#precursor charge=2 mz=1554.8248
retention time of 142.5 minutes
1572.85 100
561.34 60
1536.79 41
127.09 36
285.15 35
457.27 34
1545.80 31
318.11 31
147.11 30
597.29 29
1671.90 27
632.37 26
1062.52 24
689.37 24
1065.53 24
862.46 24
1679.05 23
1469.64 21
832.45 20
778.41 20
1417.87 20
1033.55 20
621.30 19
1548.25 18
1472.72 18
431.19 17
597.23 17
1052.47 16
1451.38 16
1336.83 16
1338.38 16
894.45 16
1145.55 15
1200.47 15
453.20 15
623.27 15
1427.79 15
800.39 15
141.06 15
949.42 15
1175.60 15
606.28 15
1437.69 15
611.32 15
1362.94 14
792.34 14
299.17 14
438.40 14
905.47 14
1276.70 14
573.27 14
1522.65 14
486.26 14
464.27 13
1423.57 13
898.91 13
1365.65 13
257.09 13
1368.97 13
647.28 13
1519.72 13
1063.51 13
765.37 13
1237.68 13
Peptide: GQIVSFGEMLIDFVPTVSGVSLAEAPGFLK
Conf.: 0.90
Next best: none close
Mass error: +3.1 ppm | Bond coverage: 10 of 29 | From protein: fructokinase (L484_003616, W9RP12) | Measured neutral mass: 3107.635 Da | Residues the ladder does not order: G1-I3, V4-G7, E8-L10, D12-F13, P15-L22, A23-E24, P26-L29
Peak annotations:
mz,ion
1572.85,y16
561.34,y5
1536.79,b14
1545.80,prec-H2O^2
318.11,int(GEM)
147.11,y1
1671.90,y17
632.37,y6
1062.52,b10
689.37,b7
832.45,y8
778.41,y16-NH3^2
800.39,b8-H2O
1175.60,b11
1437.69,b13
299.17,b3
1519.72,b14-NH3

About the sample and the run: The sample material stems from Morus alba. Enzyme used for proteolysis: trypsin. Acquisition: CID on 6550 iFunnel Q-TOF LC/MS.